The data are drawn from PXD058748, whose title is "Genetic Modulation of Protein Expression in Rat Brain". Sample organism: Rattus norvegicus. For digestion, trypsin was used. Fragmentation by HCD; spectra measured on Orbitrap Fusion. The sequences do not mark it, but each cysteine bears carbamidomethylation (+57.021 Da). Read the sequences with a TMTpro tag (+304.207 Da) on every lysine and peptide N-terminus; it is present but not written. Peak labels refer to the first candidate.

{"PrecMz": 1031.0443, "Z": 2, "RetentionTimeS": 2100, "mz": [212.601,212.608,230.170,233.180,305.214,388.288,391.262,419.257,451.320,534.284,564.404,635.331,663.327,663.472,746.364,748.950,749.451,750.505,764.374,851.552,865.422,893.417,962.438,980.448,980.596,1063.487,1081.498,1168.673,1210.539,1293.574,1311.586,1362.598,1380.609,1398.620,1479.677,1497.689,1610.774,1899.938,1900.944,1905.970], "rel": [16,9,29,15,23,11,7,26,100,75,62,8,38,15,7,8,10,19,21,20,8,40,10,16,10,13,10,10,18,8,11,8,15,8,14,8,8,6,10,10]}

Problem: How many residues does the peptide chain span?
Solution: Its length is 13 residues.

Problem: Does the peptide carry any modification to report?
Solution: No, none.

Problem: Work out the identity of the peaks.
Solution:
y1 +K	451.320
y2 +L	564.404
y3 +V	663.472
y4 +S	750.505
y5 +T	851.552
y6 +E	980.596
y8 +ST	1168.673
b1 +N	419.257
b2 +D	534.284
b3 +E	663.327
b4 +T	764.374
b5 +E	893.417
b6 +S	980.448
b7 +T	1081.498
b8 +E	1210.539
b9 +T	1311.586
b10 +S	1398.620
b11 +V	1497.689
b12 +L	1610.774
b4-H2O	746.364
b6-H2O	962.438
b7-H2O	1063.487
b9-H2O	1293.574
b10-H2O	1380.609
b11-H2O	1479.677
a1	391.262
a3	635.331
a5	865.422
whole tag	305.214

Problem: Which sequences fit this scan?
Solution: NDETESTETSVLK (near certain, 99%)

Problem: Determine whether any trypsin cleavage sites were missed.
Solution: No site was missed.